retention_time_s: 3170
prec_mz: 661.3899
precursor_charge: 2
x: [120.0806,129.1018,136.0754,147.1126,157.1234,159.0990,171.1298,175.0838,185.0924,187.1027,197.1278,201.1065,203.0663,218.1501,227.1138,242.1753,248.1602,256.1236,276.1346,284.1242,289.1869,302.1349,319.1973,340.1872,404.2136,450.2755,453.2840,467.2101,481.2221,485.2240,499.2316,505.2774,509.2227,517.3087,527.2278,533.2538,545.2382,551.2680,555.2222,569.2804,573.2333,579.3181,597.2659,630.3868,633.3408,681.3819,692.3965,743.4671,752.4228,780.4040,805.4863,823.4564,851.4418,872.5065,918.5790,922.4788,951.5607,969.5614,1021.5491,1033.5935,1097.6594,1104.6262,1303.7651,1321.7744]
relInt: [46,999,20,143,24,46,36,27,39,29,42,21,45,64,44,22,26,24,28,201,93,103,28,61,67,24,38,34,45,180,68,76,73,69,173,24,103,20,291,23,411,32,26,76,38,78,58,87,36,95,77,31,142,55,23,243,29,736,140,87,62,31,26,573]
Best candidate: (pyro)-QLKPELLLDAAK (confidence 99%)
Modifications: cyclisation to pyroglutamate on the N-terminus
Monoisotopic mass: 1320.7653 Da
Intensity explained: 53%
Bonds covered: 10 of 11
Order taken from the database: Q1-L2
Fragment ions:
147.1126,y1 +K
218.1501,y2 +A
289.1869,y3 +A
404.2136,y4 +D
630.3868,y6 +LL
743.4671,y7 +L
872.5065,y8 +E
969.5614,y9 +P
1097.6594,y10 +K
450.2755,b4
579.3181,b5 +E
692.3965,b6 +L
805.4863,b7 +L
918.5790,b8 +L
1033.5935,b9 +D
517.3087,b9++
1104.6262,b10 +A
129.1018,y1-H2O
951.5607,y9-H2O
197.1278,a2
1321.7744,precursor
340.1872,int. PEL
681.3819,int. PELLLD

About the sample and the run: For digestion, trypsin was used.